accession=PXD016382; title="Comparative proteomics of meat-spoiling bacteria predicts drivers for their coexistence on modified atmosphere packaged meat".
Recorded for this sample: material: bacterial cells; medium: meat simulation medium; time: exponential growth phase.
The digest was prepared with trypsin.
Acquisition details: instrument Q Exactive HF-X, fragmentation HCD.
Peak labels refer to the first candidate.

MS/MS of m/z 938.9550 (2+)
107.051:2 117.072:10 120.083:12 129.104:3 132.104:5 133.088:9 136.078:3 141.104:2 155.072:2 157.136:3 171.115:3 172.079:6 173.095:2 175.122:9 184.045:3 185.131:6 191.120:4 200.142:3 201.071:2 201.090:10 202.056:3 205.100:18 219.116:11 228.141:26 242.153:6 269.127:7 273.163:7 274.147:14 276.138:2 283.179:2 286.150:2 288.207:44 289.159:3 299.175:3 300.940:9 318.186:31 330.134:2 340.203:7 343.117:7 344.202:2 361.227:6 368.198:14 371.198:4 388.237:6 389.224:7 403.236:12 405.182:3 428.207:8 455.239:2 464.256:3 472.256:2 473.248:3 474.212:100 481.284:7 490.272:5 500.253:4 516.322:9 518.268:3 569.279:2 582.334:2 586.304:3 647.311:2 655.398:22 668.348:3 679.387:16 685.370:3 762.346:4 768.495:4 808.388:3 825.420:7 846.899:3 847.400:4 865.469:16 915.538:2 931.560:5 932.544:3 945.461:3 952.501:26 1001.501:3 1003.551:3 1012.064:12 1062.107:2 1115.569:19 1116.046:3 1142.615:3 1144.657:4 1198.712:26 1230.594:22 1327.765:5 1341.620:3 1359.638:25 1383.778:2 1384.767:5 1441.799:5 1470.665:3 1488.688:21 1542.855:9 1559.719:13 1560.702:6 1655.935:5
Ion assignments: 175.12: y1 | 288.21: y2 | 403.24: y3 | 516.32: y4 | 679.39: y5 | 865.47: y6 | 952.50: y7 | 1115.57: y8 | 1230.59: y9 | 1359.64: y10 | 1488.69: y11 | 1559.72: y12 | 205.10: b2 | 318.19: b3 | 389.22: b4 | 518.27: b5 | 647.31: b6 | 762.35: b7 | 1341.62: y10-H2O | 1470.67: y11-H2O | 500.25: b5-H2O | 361.23: a4 | 490.27: a5 | 242.15: internal-GLA | 330.13: internal-AEE | 371.20: internal-GLAE | 120.08: immonium F | 136.08: immonium Y
Call: FGLAEEDYSWYLDLR
Estimated confidence: 99%
Mass error: +14.7 ppm | Matched intensity: 41% | Cleavages seen: 13 of 14 | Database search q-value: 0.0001 | From protein: Asparagine--tRNA ligase (asnS, A0AAW8RH71) | Organism: Carnobacterium divergens | Order not shown by the fragments: F1-G2